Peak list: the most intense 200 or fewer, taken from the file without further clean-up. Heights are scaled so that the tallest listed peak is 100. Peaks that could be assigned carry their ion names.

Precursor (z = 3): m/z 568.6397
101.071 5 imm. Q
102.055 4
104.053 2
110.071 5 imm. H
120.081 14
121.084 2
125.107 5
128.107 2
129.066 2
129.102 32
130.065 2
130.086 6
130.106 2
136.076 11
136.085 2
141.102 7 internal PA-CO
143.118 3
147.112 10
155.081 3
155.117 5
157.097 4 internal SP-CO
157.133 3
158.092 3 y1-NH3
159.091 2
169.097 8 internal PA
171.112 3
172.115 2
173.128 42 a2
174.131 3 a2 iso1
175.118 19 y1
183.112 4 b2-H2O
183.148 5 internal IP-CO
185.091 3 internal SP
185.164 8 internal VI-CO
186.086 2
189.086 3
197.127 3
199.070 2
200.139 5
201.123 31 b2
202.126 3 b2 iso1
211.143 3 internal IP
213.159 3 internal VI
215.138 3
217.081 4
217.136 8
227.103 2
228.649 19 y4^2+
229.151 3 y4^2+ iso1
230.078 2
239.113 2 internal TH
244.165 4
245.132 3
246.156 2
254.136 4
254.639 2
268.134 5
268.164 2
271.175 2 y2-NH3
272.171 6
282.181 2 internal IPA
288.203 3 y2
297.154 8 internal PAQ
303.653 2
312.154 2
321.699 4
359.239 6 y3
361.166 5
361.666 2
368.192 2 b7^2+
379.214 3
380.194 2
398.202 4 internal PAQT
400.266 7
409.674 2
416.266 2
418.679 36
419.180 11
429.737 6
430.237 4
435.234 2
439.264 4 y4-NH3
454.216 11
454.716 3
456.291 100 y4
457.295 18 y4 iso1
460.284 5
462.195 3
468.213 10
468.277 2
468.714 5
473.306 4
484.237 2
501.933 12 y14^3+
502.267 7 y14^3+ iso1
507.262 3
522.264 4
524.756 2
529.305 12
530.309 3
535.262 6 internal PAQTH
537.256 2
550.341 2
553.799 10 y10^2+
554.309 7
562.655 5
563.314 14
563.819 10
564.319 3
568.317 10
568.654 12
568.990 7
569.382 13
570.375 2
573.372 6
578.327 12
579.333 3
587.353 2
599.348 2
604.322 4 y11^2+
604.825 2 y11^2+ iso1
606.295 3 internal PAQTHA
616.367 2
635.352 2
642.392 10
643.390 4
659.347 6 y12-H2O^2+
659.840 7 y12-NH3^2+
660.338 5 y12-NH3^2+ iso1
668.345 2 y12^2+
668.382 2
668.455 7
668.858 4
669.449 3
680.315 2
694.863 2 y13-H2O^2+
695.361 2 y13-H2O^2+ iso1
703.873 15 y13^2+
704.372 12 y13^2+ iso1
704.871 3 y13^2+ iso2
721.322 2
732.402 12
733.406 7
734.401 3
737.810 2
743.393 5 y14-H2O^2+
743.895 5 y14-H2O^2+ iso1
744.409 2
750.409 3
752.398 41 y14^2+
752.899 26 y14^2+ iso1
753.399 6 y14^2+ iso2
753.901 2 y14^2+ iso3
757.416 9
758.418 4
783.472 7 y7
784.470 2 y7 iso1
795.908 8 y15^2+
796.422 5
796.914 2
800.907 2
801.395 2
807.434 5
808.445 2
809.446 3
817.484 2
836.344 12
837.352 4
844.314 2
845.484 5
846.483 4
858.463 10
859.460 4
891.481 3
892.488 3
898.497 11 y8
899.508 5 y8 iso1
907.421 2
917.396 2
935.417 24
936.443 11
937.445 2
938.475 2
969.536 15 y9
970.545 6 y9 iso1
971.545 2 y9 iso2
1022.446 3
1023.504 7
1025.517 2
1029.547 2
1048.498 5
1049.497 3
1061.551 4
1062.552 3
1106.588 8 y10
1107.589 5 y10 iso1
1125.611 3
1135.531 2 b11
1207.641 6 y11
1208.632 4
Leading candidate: LSPAQTHADDVIPALR (0.99)
Molecular formula: C74H122N22O24; Theoretical neutral mass: 1702.9002 Da; Residues the ladder does not order: D10-V11

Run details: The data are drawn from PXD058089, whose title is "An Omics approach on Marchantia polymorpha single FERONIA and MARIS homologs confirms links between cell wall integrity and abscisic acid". The sample was prepared from Marchantia polymorpha. Recorded for this sample: run type: fraction series; material: thallus with rhizoids; pooled conditions: Tak-1, Tak-2, Mpfer-1, Mpmri-1; extract: strong cation exchange fractionation; fraction: SCX fraction 8. The digestion used trypsin. For these measurements the instrument was Q Exactive Plus and fragmentation was done by HCD.